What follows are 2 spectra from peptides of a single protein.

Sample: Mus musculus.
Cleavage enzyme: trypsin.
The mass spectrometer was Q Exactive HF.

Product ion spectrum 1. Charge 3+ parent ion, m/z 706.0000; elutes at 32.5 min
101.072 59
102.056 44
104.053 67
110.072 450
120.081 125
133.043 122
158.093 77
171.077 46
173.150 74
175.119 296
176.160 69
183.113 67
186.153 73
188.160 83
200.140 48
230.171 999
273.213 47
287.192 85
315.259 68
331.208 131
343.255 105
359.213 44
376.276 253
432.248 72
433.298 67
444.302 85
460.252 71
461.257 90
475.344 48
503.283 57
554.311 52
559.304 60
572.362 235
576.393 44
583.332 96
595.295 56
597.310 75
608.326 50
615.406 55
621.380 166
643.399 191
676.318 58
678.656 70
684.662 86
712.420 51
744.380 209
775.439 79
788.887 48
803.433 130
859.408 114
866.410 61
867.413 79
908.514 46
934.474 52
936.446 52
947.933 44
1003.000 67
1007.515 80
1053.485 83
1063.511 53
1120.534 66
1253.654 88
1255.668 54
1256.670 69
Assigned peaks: 175.119 y1+, 331.208 y3+, 460.252 y4+, 597.310 y5+, 744.380 y6+, 859.408 y7+, 1053.485 y9+, 343.255 b1+, 444.302 b2+, 572.362 b3+, 643.399 b4+, 803.433 b5+, 934.474 b6+, 1063.511 b7+, 1120.534 b8+, 158.093 y1-NH3+, 315.259 a1+, 615.406 a4+, 775.439 a5+, 101.072 imm(Q), 102.056 imm(E), 104.053 imm(M), 110.072 imm(H), 120.081 imm(F), 133.043 imm(C(cam)), 230.171 cleaved tag
Plausible peptides: {"(tmt)-ITQAC(cam)MEGHDFHEGVR": "90%"}

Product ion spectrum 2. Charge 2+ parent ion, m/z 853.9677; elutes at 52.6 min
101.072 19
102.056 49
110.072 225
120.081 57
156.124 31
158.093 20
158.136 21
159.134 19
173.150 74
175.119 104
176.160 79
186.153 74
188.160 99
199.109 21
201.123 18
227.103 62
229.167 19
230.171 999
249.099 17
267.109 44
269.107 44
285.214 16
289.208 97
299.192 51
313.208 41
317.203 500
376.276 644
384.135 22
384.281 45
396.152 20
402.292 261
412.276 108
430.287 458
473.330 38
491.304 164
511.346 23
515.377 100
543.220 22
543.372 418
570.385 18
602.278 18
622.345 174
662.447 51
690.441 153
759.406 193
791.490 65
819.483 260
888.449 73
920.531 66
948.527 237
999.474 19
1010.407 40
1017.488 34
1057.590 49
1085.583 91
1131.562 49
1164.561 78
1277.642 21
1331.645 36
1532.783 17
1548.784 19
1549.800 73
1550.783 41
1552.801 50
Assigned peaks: 376.276 y1+, 491.304 y2+, 622.345 y3+, 759.406 y4+, 888.449 y5+, 1017.488 y6+, 1164.561 y7+, 1277.642 y8+, 317.203 b1+, 430.287 b2+, 543.372 b3+, 690.441 b4+, 819.483 b5+, 948.527 b6+, 1085.583 b7+, 1331.645 b9+, 999.474 y6-H2O+, 412.276 b2-H2O+, 289.208 a1+, 402.292 a2+, 515.377 a3+, 662.447 a4+, 791.490 a5+, 920.531 a6+, 1057.590 a7+, 249.099 int. EH-H2O, 267.109 int. EH, 269.107 int. HM, 384.135 int. HMD, 396.152 int. EEH, 543.220 int. FEEH, 102.056 imm(E), 110.072 imm(H), 120.081 imm(F), 230.171 cleaved tag
Plausible peptides: {"(tmt)-SIIFEEHMDK(tmt)": "99%"}

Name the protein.
3-hydroxyisobutyryl-CoA hydrolase, mitochondrial (Hibch, Q8QZS1).

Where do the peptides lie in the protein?
SIIFEEHMDK (257-266), ITQACMEGHDFHEGVR (331-346).

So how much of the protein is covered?
26 of its 385 residues (7%).